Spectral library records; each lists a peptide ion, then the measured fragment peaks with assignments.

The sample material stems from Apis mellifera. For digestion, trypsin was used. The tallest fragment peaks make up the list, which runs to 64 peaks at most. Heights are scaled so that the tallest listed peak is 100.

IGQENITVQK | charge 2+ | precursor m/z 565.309
(84.07,17)
(86.10,100) imm. L/I
(101.07,34) imm. Q
(102.05,6) imm. E
(129.10,10) y(1)-H2O
(147.11,5) y(1)
(161.31,3)
(169.06,17)
(171.11,8) b(2)
(173.13,8)
(182.06,4)
(186.09,9)
(202.12,4)
(228.14,6)
(239.15,11)
(240.13,11)
(241.07,5)
(244.09,6)
(257.16,23) y(2)-H2O
(258.15,14) y(2)-NH3
(270.10,6)
(275.17,18) y(2)
(293.15,4)
(306.15,6)
(311.17,7) internal NIT-H2O
(324.20,8)
(329.18,7) internal NIT
(332.23,5)
(337.11,4)
(339.15,4)
(348.18,3)
(355.12,8)
(357.21,6) y(3)-NH3
(367.20,9)
(374.24,7) y(3)
(394.15,9)
(440.22,10)
(452.20,4)
(455.18,3)
(458.22,3) internal ENIT
(468.23,5)
(471.28,7)
(475.28,5) y(4)
(479.21,4)
(482.74,5)
(484.23,3)
(485.24,4) internal QENI
(491.74,5)
(521.29,4)
(534.22,4)
(539.29,5)
(542.26,3) b(5)
(588.37,4) y(5)
(589.36,5)
(590.28,3)
(609.27,4)
(621.25,3)
(702.42,6) y(6)
(738.40,4) b(7)-H2O
(831.46,6) y(7)
(841.48,3)
(853.36,5)
(942.50,5) y(8)-NH3
(1016.52,20) y(9)
How sure: 90%

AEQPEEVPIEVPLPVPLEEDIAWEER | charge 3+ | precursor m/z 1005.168
(70.06,97) imm. P
(72.08,38) imm. V
(86.10,41)
(101.07,71) imm. Q
(148.06,20)
(169.14,81)
(175.12,37) y(1)
(183.15,100)
(187.37,20)
(191.91,37)
(201.08,20) b(2)
(211.15,32)
(212.15,31)
(229.15,23)
(255.13,21)
(259.11,17)
(270.14,30)
(300.14,21)
(308.19,36) internal PLP
(318.20,17)
(328.15,38)
(340.19,68) internal PIE
(356.15,55) internal PEE
(379.27,48)
(395.16,21)
(407.26,34) internal VPLP
(433.20,29) y(3)
(437.23,24)
(439.26,74) internal EVPI
(440.25,19)
(455.21,48) internal PEEV
(526.27,19)
(538.25,37)
(540.26,18)
(557.27,48)
(584.26,25) internal PLEED
(590.42,23)
(619.27,38) y(4)
(636.32,34) y(10)-H2O++
(647.36,26)
(668.32,24)
(684.34,22)
(685.30,22) y(11)-NH3++
(690.31,49) y(5)
(693.83,41) y(11)++
(765.35,20) b(7)-H2O
(766.33,16) b(7)-NH3
(783.34,42) b(7)
(784.33,20)
(794.38,23)
(797.77,16)
(803.42,19) y(6)
(817.55,18)
(821.43,30)
(848.44,34) y(14)++
(918.43,41) y(7)
(947.48,26)
(995.51,44)
(1021.49,17)
(1023.42,17)
(1176.50,18) y(9)
(1386.65,79) y(11)
(1582.78,45) y(13)
(1792.93,64) y(15)
How sure: 99%

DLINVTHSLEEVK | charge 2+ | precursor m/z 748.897
(72.08,31) imm. V
(84.08,10) imm. K-NH3
(86.09,78) imm. L/I
(102.05,12) imm. E
(110.07,7) imm. H
(129.10,38) y(1)-H2O
(130.09,29) y(1)-NH3
(136.07,10)
(137.07,8)
(147.12,35) y(1)
(148.11,8)
(186.12,10) internal NV-CO
(201.12,100) a(2)
(209.16,9)
(211.11,11) b(2)-H2O
(214.12,15) internal NV
(225.10,9) internal HS
(228.14,42) internal IN
(229.12,83) b(2)
(239.11,11) internal TH
(246.18,52) y(2)
(259.09,8) internal EE
(297.16,9)
(342.20,25) b(3)
(357.21,17) y(3)-H2O
(375.22,15) y(3)
(401.20,9)
(428.25,13) a(4)
(456.25,36) b(4)
(471.76,12) y(8)++
(486.24,7)
(492.28,9)
(504.26,25) y(4)
(505.27,7) y(4) M+1
(512.28,8) y(9)-H2O++
(521.25,10)
(527.32,12) a(5)
(539.27,7)
(550.26,9)
(555.32,11) b(5)
(569.79,8) y(10)-NH3++
(578.30,31) y(10)++
(578.82,12)
(583.78,10)
(634.84,24) y(11)++
(652.33,9)
(691.38,17) y(12)++
(697.31,8)
(704.39,37) y(6)
(740.38,15) precursor-NH3++
(796.38,21)
(841.44,18) y(7)
(881.45,10)
(910.43,13)
(924.49,8) y(8)-H2O
(942.49,63) y(8)
(993.54,9) b(9)
(1023.51,9)
(1041.56,23) y(9)
(1122.57,10) b(10)
(1155.60,62) y(10)
(1166.57,7)
(1251.61,19) b(11)
(1268.68,7) y(11)
How sure: 99%

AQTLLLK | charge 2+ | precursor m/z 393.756
(72.08,7)
(84.08,34) imm. K-NH3
(86.10,100) imm. L/I
(89.07,63)
(101.07,14) imm. Q
(114.57,3)
(120.08,6)
(127.09,3)
(129.10,32) y(1)-H2O
(130.08,55) y(1)-NH3
(136.07,11)
(138.05,5)
(143.12,21)
(147.11,34) y(1)
(155.08,12)
(156.13,12)
(158.10,4)
(166.05,23)
(172.11,6) a(2)
(173.13,5)
(175.12,6)
(183.08,30) b(2)-NH3
(187.14,43)
(199.18,10)
(200.12,13)
(209.10,3)
(212.10,9)
(213.09,5)
(215.14,48)
(216.12,5)
(225.20,3)
(242.19,10) y(2)-H2O
(255.18,7)
(260.20,24) y(2)
(266.12,6)
(284.19,4)
(297.20,3)
(298.16,3)
(301.15,7) b(3)
(306.14,3)
(307.15,4)
(310.20,5)
(328.22,24) internal TLL
(345.22,6)
(349.23,6) y(6)-H2O++
(351.20,5)
(362.13,3)
(367.70,6)
(373.28,13) y(3)
(376.23,4)
(377.24,4)
(380.19,5)
(411.26,5)
(438.26,5)
(439.25,6)
(441.30,5)
(474.27,7)
(486.39,5)
(509.32,4) b(5)-H2O
(524.35,3)
(587.41,54) y(5)
(698.44,9) y(6)-NH3
(699.42,6)
(715.48,4) y(6)
How sure: 99%

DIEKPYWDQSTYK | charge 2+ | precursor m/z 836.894
(84.08,12) imm. K-NH3
(86.09,7) imm. L/I
(101.07,6) imm. Q
(127.09,6)
(129.10,100) y(1)-H2O
(130.09,5) y(1)-NH3
(136.08,8)
(147.11,16) y(1)
(148.13,4)
(183.11,6)
(196.62,8)
(201.12,51) a(2)
(202.12,4)
(222.12,4)
(229.12,40) b(2)
(240.13,61)
(244.09,16) internal DQ
(247.10,10)
(261.13,5)
(275.13,4)
(279.12,4)
(284.21,4)
(310.17,24) y(2)
(358.16,6) b(3)
(363.22,4)
(399.23,5)
(428.19,4)
(430.18,5)
(444.23,6)
(448.24,6)
(463.18,6)
(486.70,5)
(498.25,4) y(4)
(499.72,8)
(562.22,6) internal PYWD
(600.25,5)
(608.30,5) y(5)-H2O
(609.28,6) y(5)-NH3
(626.32,8) y(5)
(644.28,4)
(649.80,7) y(10)-NH3++
(658.32,12) y(10)++
(658.81,6) y(10)++ M+1
(672.28,5)
(673.31,6) b(11)-H2O++
(693.31,6)
(713.80,5)
(744.37,4)
(759.30,4)
(820.39,5)
(827.89,7) precursor-H2O++
(828.38,11) precursor-NH3++
(843.34,6)
(855.37,5)
(883.39,6)
(893.91,5)
(909.39,6) y(7)-H2O
(1051.46,4)
(1090.49,8) y(8)
(1169.52,7) y(9)-H2O
(1187.54,47) y(9)
(1298.57,4) y(10)-NH3
(1315.61,9) y(10)
(1444.69,6) y(11)
How sure: 99%

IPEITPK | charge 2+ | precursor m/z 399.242
(70.07,100) imm. P
(73.08,2)
(74.06,3)
(84.09,14)
(86.10,88) imm. L/I
(88.08,2)
(96.08,3)
(98.06,2)
(102.06,5) imm. E
(116.07,5)
(129.11,19) y(1)-H2O
(130.10,4)
(137.08,2)
(141.06,2)
(147.11,13) y(1)
(155.10,2)
(156.10,4)
(157.11,2)
(171.10,2)
(175.11,8)
(183.15,3) a(2)
(184.15,3)
(187.13,1)
(197.13,3) internal IT-H2O
(199.11,30)
(201.12,5)
(202.13,2)
(203.14,2)
(211.14,1) b(2)
(215.14,5) internal IT
(225.12,1)
(226.15,3) y(2)-H2O
(227.10,42) internal PE
(229.12,2)
(236.83,2)
(243.13,2)
(244.17,54) y(2)
(269.63,2)
(280.17,2)
(301.19,3)
(310.14,3)
(320.69,4)
(326.16,3)
(333.69,2) y(6)-H2O++
(340.18,12) b(3)
(342.70,37) y(6)++
(345.21,11) y(3)
(413.23,3)
(423.22,9)
(437.18,1)
(440.29,2) y(4)-H2O
(441.24,8) internal PEIT
(453.26,1) b(4)
(458.30,3) y(4)
(459.29,3)
(496.21,2)
(538.29,2) internal PEITP
(551.31,1)
(568.29,2)
(569.33,2) y(5)-H2O
(587.34,14) y(5)
(640.37,2)
(666.38,2) y(6)-H2O
(684.40,19) y(6)
How sure: 99%